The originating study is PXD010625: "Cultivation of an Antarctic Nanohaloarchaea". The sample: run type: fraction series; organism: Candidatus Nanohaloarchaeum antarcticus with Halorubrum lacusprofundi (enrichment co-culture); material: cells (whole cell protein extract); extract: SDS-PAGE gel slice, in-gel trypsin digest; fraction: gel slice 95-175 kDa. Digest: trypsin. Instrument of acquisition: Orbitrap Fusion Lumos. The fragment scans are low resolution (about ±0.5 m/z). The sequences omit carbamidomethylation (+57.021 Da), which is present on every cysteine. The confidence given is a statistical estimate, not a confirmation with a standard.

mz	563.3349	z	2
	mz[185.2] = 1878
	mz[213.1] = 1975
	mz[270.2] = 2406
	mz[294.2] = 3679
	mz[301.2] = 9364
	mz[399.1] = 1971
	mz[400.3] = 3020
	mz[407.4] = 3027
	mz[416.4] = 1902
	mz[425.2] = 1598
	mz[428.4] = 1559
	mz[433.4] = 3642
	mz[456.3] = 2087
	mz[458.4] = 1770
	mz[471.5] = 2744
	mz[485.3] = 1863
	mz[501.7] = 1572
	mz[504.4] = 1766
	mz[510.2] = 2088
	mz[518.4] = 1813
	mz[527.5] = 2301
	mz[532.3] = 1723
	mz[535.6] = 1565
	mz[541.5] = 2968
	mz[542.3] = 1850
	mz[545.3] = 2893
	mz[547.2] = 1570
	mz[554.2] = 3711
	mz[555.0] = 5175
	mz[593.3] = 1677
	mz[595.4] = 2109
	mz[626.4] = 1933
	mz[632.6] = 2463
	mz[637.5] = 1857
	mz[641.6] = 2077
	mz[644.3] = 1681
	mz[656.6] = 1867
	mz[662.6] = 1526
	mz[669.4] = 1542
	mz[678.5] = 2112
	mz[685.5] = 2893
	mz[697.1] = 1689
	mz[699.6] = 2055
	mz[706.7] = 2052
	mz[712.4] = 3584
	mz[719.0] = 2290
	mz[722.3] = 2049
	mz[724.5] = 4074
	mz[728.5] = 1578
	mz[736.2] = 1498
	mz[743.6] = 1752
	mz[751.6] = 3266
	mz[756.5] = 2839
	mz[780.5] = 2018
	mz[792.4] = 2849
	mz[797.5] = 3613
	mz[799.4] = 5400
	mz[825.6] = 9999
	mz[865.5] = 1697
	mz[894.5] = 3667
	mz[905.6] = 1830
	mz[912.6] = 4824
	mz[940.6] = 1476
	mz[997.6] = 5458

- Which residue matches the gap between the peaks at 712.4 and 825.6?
  The peaks are 113.2 apart, matching leucine or isoleucine (L/I) with residue mass 113.1.

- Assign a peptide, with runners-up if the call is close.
  * KGALDVAGLPGK (0.99)

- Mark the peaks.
  301.2: y3, 471.5: y5, 485.3: b5, 554.2: precursor-H2O++, 637.5: b7-H2O, 641.6: y7, 712.4: b8, 756.5: y8, 825.6: b9, 905.6: b10-NH3, 940.6: y10, 997.6: y11

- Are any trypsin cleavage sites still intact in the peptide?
  Yes, 1: after K1.

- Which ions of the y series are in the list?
  y3, y5, y7, y8, y10 and y11.